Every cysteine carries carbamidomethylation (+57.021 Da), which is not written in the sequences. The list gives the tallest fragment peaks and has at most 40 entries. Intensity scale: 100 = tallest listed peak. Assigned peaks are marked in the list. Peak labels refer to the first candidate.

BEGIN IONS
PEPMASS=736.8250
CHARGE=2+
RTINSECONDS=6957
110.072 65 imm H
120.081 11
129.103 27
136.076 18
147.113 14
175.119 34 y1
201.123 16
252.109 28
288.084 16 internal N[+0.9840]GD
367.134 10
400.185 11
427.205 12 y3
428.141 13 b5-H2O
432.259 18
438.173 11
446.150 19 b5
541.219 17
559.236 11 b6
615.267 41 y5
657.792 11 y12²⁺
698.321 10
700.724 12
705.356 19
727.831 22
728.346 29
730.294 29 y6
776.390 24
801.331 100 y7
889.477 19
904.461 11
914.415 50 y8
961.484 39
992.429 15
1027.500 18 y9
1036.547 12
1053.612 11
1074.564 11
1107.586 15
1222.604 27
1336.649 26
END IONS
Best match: TGN[+0.9840]GDLIADGMHDR
Estimated probability: 0.95
Lower-ranked matches: none
Modifications: deamidation on N3; Molecular formula: C58H93N19O24S; Calculated mass: 1471.6362 Da; Observed mass: 1471.635 Da; Residues whose order the peaks leave open: T1-G2, N3-D5, G10-M11, H12-D13

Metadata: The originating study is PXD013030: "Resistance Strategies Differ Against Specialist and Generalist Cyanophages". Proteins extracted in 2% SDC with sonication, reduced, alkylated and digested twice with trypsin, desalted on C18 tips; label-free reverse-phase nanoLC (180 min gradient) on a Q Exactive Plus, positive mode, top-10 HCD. The protease used was trypsin. Spectra were acquired by HCD fragmentation.